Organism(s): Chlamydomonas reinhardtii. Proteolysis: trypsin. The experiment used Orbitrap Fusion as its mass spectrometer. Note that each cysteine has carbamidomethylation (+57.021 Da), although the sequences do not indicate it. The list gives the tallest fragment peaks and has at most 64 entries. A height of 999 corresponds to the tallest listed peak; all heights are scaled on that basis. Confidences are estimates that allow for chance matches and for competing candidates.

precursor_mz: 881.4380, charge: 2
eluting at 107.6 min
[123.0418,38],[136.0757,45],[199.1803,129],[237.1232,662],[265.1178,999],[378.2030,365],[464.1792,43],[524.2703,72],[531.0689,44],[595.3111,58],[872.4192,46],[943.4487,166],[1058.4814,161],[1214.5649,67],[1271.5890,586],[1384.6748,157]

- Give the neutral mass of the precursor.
  1760.861 Da = 2 × (m/z − 1.00728).

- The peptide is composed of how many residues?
  Length: 16 residues.

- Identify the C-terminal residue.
  Lysine [K].

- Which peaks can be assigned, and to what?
  y4 524.2703 | y5 +A 595.3111 | y7 +NY 872.4192 | y8 +A 943.4487 | y9 +D 1058.4814 | y11 +GV 1214.5649 | y12 +G 1271.5890 | y13 +I 1384.6748 | b2 +TY 265.1178 | b3 +L 378.2030 | a2 237.1232 | internal DANY 464.1792 | immonium Y 136.0757

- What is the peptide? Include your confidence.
  * TYLIGGVDANYADYVK - 99%

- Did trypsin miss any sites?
  Count: 0.

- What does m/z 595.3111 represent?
  The signal at m/z 595.3111 is annotated y5: the last 5 residues (ADYVK), charge 1+.

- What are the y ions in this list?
  y4, y5, y7, y8, y9, y11, y12 and y13.